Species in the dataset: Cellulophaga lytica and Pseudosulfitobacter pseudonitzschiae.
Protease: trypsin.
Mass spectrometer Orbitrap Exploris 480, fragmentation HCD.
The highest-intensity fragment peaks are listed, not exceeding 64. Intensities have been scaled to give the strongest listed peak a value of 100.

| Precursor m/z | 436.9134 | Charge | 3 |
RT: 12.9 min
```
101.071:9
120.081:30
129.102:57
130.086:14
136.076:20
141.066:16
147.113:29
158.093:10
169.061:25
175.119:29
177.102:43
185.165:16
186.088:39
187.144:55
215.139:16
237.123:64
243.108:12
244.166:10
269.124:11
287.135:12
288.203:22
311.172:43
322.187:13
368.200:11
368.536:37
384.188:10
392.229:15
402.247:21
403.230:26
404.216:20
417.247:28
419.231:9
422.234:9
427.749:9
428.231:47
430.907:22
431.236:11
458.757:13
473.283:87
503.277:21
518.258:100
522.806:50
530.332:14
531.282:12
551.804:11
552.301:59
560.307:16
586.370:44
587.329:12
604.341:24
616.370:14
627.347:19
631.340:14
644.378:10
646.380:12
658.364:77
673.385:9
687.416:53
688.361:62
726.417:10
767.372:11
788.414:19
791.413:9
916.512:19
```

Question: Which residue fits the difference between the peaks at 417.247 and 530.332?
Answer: The match is leucine or isoleucine (L/I): gap 113.085, residue mass 113.084.

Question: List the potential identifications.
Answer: TYKKEEIELR
Match probability: 99%
Close rivals: nothing close

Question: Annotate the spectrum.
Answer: 237.123 is a2; 522.806 is y8++; 175.119 is y1; 417.247 is y3; 403.230 is y9+++; 604.341 is y9++; 430.907 is prec-H2O+++; 288.203 is y2; 136.076 is immonium Y; 788.414 is y6; 916.512 is y7; 530.332 is y4; 458.757 is y7++; 431.236 is prec-NH3+++; 158.093 is y1-NH3
Likely interfering peptide: ANTLAQVR/2 at m/z 436.75, with 186.088 is b2; 287.135 is b3; 402.247 is y3; 473.283 is y4; 586.370 is y5; 687.416 is y6